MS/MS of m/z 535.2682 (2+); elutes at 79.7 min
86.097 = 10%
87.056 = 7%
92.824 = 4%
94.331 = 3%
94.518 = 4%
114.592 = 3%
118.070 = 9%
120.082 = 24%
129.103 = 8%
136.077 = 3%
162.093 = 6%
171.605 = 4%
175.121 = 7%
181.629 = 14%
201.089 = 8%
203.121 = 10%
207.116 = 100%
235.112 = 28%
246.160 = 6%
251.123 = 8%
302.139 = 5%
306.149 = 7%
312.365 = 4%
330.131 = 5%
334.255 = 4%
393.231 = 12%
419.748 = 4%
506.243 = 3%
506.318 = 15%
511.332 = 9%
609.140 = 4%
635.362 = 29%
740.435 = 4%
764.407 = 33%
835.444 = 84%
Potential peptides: {"SFAEEIFAR": 0.99}
Modifications: none | Chemical formula: C49H72N12O15 | Calculated mass: 1068.5240 Da | Precursor mass error: -2.0 ppm | Matched intensity: 75% | Cleavages seen: 7 of 8 | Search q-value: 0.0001 | Observed mass: 1068.522 Da | Order not fixed by the main ion series: S1-F2
Annotation: 207.116 [a2]; 835.444 [y7]; 764.407 [y6]; 635.362 [y5]; 235.112 [b2]; 120.082 [imm(F)]; 506.318 [y4]; 393.231 [y3]; 86.097 [imm(L/I)]; 201.089 [int. AE]; 175.121 [y1]; 306.149 [b3]; 246.160 [y2]

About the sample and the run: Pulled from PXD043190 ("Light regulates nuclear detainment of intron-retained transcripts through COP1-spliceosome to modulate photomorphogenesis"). The analysed material came from Arabidopsis thaliana. Experimental condition: genotype: DCS1 overexpression (YFP tag); treatment: immunoprecipitation bait DCS1 (YFP tag). Digestion: trypsin. Spectra were recorded on Orbitrap Fusion using HCD fragmentation.